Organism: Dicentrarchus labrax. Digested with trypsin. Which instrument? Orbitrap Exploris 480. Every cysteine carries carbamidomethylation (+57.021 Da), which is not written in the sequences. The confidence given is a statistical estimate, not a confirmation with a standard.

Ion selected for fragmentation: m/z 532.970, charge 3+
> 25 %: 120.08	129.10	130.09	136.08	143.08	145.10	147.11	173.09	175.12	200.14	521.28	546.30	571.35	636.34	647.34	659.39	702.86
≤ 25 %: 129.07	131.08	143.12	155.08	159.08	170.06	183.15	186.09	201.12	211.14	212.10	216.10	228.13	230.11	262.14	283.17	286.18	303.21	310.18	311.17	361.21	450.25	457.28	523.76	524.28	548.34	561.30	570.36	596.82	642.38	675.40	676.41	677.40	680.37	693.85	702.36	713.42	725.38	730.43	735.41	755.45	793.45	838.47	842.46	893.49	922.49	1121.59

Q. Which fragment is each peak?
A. 147.11 is y1, 262.14 is y2, 361.21 is y3, 571.35 is y5, 286.18 is y5^2+, 642.38 is y6, 713.42 is y7, 842.46 is y8, 457.28 is b5, 570.36 is b6, 755.45 is b8, 129.10 is y1-H2O, 130.09 is y1-NH3, 211.14 is b2-NH3, 659.39 is b14-H2O^2+, 212.10 is ATG-H2O internal, 228.13 is GLG internal, 230.11 is ATG internal

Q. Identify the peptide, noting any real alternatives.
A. {"KVATGLGQEAAPLVDK": "99%"}